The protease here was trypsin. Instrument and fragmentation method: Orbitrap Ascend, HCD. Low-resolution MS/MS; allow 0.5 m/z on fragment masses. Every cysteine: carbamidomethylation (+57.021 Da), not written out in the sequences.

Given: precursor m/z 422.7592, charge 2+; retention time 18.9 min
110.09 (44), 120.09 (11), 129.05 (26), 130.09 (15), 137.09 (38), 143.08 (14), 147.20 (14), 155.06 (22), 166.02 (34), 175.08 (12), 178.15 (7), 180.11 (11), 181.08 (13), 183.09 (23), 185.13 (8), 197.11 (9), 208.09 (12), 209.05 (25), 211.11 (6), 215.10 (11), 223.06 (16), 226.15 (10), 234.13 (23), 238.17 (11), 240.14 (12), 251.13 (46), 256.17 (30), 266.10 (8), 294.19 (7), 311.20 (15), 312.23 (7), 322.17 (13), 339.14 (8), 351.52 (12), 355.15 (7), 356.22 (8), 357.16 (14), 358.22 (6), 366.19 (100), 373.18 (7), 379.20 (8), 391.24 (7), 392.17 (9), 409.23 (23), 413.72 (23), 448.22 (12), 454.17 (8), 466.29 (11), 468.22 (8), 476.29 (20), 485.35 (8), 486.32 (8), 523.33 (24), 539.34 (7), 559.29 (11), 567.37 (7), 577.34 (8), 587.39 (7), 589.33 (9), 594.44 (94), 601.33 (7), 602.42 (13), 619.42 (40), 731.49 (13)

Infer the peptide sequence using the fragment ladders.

The neutral mass of the precursor (m/z 422.7592, 2+) is 843.504 Da.

y series | from C-terminus | start H2O + H+ (19.018):
y 155.06: +136.04 = a gap, left open
y 256.17: +101.11 = T
y 466.29: +210.12 = a mass that would fit L/I + P
y 523.33: +57.04 = G
y 594.44: +71.11 = A
y 731.49: +137.05 = H
The gap from the last y ion to the whole peptide (MH+) is 113.02, which corresponds to L/I

Starting from a proton (1.007), the b series reads from the N-terminus:
b2 251.13: +250.12 = a mass that would fit H + L/I, or S + Y
b3 322.17: +71.04 = A
b4 379.20: +57.03 = G
b5 476.29: +97.09 = P
b6 589.33: +113.04 = L/I
The whole peptide (MH+ - H2O) lies 237.17 above the last b ion, matching a gap, left open

Reading, N- to C-terminus: LHAGPLT(136.04 Da) (unresolved stretches are given as masses). Each L may be isoleucine.

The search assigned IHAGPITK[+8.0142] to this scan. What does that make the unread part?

136.04: K[+8.0142], 136.109 by calculation
Peptide mass: 843.506 Da (calculated).

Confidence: 99%
Marked peaks: 155.06 [y1+ +K[+8.0142]], 256.17 [y2+ +T], 466.29 [y4+ +PI], 523.33 [y5+ +G], 594.44 [y6+ +A], 731.49 [y7+ +H], 366.19 [y7++], 251.13 [b2+ +IH], 322.17 [b3+ +A], 379.20 [b4+ +G], 476.29 [b5+ +P], 589.33 [b6+ +I], 137.09 [y1-H2O+], 238.17 [y2-H2O+], 577.34 [y6-NH3+], 223.06 [a2+], 294.19 [a3+], 448.22 [a5+ or y4-H2O+], 413.72 [precursor-H2O++], 110.09 [imm(H)]